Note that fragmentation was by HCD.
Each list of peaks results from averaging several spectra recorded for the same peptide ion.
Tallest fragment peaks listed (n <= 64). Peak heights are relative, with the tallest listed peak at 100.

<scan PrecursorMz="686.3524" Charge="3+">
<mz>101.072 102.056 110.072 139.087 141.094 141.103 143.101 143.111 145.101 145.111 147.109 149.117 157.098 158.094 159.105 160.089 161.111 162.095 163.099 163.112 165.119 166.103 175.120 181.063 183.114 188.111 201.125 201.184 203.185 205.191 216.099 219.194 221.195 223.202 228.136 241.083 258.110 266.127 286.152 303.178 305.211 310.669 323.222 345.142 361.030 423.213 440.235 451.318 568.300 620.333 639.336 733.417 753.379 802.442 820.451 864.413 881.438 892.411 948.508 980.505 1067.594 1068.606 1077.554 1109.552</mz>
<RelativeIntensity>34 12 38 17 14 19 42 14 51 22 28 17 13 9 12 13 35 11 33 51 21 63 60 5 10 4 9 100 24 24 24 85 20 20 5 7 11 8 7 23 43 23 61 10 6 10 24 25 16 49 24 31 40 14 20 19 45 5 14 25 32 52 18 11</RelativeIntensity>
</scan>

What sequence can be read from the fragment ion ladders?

Precursor m/z = 686.3524, charge = 3+, neutral mass = 2056.035 Da.

The y series is read from the C-terminus and starts from water plus a proton (19.018):
y1 175.120: +156.102 = R
y2 303.178: +128.058 = Q
y3 440.235: +137.057 = H
y4 568.300: +128.065 = Q
y5 639.336: +71.036 = A
y6 753.379: +114.043 = N
y7 881.438: +128.059 = Q
y8 980.505: +99.067 = V
y9 1109.552: +129.047 = E
The whole peptide (MH+) lies 947.49 above the last y ion, matching an unresolved gap

b-ion ladder, read starting at the N-terminus, from a single proton (1.007):
b(n) 620.333: +619.326 = a gap consistent with E + W, after taking off the terminal +304.21
b(n) 733.417: +113.084 = L/I
b(n) 820.451: +87.034 = S
b(n) 948.508: +128.057 = Q
b(n) 1077.554: +129.046 = E

That gives [gap 619.326]LSQEVQNAQHQR; these steps do not settle the rest. Read L as L or I.

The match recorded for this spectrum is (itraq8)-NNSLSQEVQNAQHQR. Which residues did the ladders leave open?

(itraq8)-NNS accounts for the 619.326 gap (calc. 619.323).
The peptide's calculated mass is 2056.035 Da.

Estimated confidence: near certain
Ion assignments:
  175.120 y1 +R
  303.178 y2 +Q
  440.235 y3 +H
  568.300 y4 +Q
  639.336 y5 +A
  753.379 y6 +N
  881.438 y7 +Q
  980.505 y8 +V
  1109.552 y9 +E
  620.333 b3 +(itraq8)-NNS
  733.417 b4 +L
  820.451 b5 +S
  948.508 b6 +Q
  1077.554 b7 +E
  158.094 y1-NH3
  286.152 y2-NH3
  423.213 y3-NH3
  864.413 y7-NH3
  802.442 b5-H2O
  345.142 internal SQE
  101.072 Imm-Q
  102.056 Imm-E
  110.072 Imm-H
  305.211 whole tag